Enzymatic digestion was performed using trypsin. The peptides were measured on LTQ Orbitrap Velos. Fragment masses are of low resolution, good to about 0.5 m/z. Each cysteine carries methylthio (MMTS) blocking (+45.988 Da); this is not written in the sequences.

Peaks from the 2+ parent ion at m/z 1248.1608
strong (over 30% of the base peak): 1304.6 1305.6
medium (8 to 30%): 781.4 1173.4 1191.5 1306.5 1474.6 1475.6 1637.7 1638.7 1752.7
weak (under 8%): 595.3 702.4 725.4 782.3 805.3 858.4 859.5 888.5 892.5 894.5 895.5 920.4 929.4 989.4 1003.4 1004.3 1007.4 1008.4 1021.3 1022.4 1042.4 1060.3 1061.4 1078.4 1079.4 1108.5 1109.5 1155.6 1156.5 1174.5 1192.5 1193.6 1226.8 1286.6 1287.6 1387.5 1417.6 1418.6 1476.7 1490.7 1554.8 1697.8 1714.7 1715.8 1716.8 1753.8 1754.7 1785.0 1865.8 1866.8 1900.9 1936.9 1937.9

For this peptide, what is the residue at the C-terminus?
R (arginine).

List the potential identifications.
WTAISALDYGIPVTLIGESVFSR
ID confidence: 99%
Alternatives: n/a

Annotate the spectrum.
y5 595.3
y7 781.4
y7 isotope 782.3
b8 858.4
b8 isotope 859.5
y8 894.5
y8 isotope 895.5
y9 1007.4
y9 isotope 1008.4
b9 1021.3
b10-18 1060.3
b10-18 isotope 1061.4
b10 1078.4
b10 isotope 1079.4
y10 1108.5
y10 isotope 1109.5
b11-18 1173.4
b11-18 isotope 1174.5
b11 1191.5
b11 isotope 1192.5
y12-18 1286.6
y12-17 1287.6
y12 1304.6
y12 isotope 1305.6
b13 1387.5
y13 1417.6
y13 isotope 1418.6
y14 1474.6
y14 isotope 1475.6
y15 1637.7
y15 isotope 1638.7
b16 1714.7
b16 isotope 1715.8
y16 1752.7
y17 1865.8
y17 isotope 1866.8
b18 1900.9

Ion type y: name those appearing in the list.
y5, y7, y8, y9, y10, y12, y13, y14, y15, y16 and y17.